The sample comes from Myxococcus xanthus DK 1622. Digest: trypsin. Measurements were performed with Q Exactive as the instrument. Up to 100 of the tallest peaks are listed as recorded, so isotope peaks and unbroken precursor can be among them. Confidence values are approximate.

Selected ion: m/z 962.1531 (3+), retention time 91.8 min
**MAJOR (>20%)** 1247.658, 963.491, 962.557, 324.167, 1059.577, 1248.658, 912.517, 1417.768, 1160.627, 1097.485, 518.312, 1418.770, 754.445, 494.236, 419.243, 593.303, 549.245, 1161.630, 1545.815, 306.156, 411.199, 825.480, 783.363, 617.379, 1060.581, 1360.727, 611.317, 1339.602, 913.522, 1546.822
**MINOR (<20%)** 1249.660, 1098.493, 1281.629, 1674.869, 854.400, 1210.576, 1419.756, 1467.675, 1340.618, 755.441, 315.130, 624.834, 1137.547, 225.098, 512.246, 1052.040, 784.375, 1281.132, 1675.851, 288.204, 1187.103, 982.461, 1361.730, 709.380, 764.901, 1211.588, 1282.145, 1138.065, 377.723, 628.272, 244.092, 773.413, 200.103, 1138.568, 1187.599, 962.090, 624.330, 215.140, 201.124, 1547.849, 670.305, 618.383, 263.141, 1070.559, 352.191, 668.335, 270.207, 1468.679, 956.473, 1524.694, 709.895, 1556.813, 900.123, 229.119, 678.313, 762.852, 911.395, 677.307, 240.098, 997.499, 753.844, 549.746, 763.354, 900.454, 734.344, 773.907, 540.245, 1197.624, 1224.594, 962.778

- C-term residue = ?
  Residue: arginine (R).

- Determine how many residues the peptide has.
  Peptide length = 27 residues.

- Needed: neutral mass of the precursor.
  2883.437 Da, the result of (m/z minus 1.00728) times 3.

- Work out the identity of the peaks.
  288.20 = y2 | 419.24 = y3 | 518.31 = y4 | 617.38 = y5 | 754.45 = y6 | 377.72 = y6²⁺ | 825.48 = y7 | 912.52 = y8 | 1059.58 = y9 | 1160.63 = y10 | 1247.66 = y11 | 624.33 = y11²⁺ | 1360.73 = y12 | 1417.77 = y13 | 709.38 = y13²⁺ | 1545.82 = y14 | 773.41 = y14²⁺ | 1674.87 = y15 | 1137.55 = y21²⁺ | 1187.10 = y22²⁺ | 1281.13 = y24²⁺ | 324.17 = b3 | 411.20 = b4 | 512.25 = b5 | 611.32 = b6 | 306.16 = b6²⁺ | 668.34 = b7 | 783.36 = b8 | 854.40 = b9 | 982.46 = b10 | 1097.49 = b11 | 549.25 = b11²⁺ | 1210.58 = b12 | 1339.60 = b13 | 670.31 = b13²⁺ | 1467.68 = b14 | 734.34 = b14²⁺ | 1524.69 = b15 | 762.85 = b15²⁺ | 764.90 = y14-NH3²⁺ | 494.24 = b5-H2O | 593.30 = b6-H2O | 540.25 = b11-H2O²⁺ | 753.84 = b15-H2O²⁺ | 1224.59 = b24-H2O²⁺ | 956.47 = precursor-NH3³⁺ | 200.10 = internal-AQ | 201.12 = internal-TV | 225.10 = internal-HS | 229.12 = internal-DL | 244.09 = internal-QD | 315.13 = internal-DAQ | 549.75 = b11²⁺ 13C | 618.38 = y5 13C | 624.83 = y11²⁺ 13C | 763.35 = b15²⁺ 13C | 913.52 = y8 13C | 1060.58 = y9 13C | 1098.49 = b11 13C | 1161.63 = y10 13C | 1187.60 = y22²⁺ 13C | 1211.59 = b12 13C | 1248.66 = y11 13C | 1249.66 = y11 13C2 | 1281.63 = y24²⁺ 13C | 1361.73 = y12 13C | 1418.77 = y13 13C | 1468.68 = b14 13C | 1546.82 = y14 13C

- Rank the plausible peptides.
  1. SVHSTVGDAQDLEQGLSTFSAHVVMLR (confidence 0.90)

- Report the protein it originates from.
  Endonuclease MutS2 (mutS2, Q1D4Q8), residues 377 to 403.

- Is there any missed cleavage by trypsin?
  It has none.

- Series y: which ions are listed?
  y2, y3, y4, y5, y6, y7, y8, y9, y10, y11, y12, y13, y14, y15, y21, y22 and y24.

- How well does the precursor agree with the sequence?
  Error +6.6 ppm vs. calculated m/z 962.1468.